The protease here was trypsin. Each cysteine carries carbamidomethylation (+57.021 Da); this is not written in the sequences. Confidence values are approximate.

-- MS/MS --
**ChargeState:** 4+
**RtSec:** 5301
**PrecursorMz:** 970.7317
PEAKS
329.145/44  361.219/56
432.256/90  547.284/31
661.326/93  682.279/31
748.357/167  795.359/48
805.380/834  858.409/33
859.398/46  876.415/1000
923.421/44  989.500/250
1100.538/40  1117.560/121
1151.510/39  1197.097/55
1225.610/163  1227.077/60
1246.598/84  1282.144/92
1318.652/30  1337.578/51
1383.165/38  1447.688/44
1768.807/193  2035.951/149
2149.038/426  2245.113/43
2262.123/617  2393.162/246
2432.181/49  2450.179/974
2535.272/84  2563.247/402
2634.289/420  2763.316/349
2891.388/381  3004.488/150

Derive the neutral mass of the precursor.
Subtract 1.00728 from the m/z and multiply the result by 4: 3878.898 Da.

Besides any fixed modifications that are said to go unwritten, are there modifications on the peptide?
No, nothing to report.

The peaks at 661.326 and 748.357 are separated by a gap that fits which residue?
That is a gap of 87.031, so it matches serine (S) (residue mass 87.032).

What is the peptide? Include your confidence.
- SQAEEHLQNNWTSSRPGLLLMGLAEQIAGSNDASVR, 0.99

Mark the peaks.
876.415: y9
2450.179: b22
805.380: y8
2262.123: b20
2149.038: b19
2634.289: b24
2563.247: b23
2891.388: b26
2763.316: b25
989.500: y10
2393.162: b21
1768.807: b15
748.357: y7
1225.610: b22²⁺
3004.488: b27
2035.951: b18
1117.560: y11
661.326: y6
1282.144: b23²⁺
432.256: y4
1246.598: y12
2535.272: a23
361.219: y3
1197.097: b21²⁺
1337.578: b11
2432.181: b22-H2O
795.359: b7
859.398: y9-NH3
923.421: b8
329.145: internal QAE
2245.113: b20-NH3
1100.538: y11-NH3
1151.510: b10
858.409: y9-H2O
547.284: y5
682.279: b6

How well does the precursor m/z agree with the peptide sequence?
The theoretical value, m/z 970.7315, yields a relative error of +0.2 ppm.

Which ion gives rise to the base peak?
You are looking at y9 at m/z 876.415, which corresponds to the last 9 residues (AGSNDASVR), charge 1+.